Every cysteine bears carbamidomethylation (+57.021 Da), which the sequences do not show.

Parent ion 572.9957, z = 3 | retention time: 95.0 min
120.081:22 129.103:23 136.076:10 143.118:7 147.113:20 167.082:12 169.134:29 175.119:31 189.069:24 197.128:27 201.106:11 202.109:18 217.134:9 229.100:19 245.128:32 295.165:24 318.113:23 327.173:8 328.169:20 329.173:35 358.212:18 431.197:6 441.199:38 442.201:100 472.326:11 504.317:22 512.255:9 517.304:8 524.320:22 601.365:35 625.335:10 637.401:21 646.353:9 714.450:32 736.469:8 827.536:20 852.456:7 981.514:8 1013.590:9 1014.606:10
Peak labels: {"147.113": "y1+", "512.255": "y4+", "625.335": "y5+", "852.456": "y7+", "981.514": "y8+", "524.320": "b5+", "637.401": "b6+", "736.469": "b7+", "129.103": "y1-H2O+", "120.081": "b2-H2O++", "136.076": "immonium Y"}
Likeliest peptide: KQAPVLVENLLAYMK (0.99)
Molecular formula: C79H133N19O21S
Bond coverage: 7 of 14
Protein's organism: Myxococcus xanthus
Precursor neutral mass: 1715.965 Da
Stretches of unproven order: K1-V5, N9-L10, A12-M14

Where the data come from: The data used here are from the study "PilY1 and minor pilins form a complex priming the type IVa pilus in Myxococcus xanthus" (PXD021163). The sample was taken from Myxococcus xanthus DK 1622. Recorded for this sample: strain: DK1622 derivative. Digestion: trypsin. Instrument for these spectra: Q Exactive.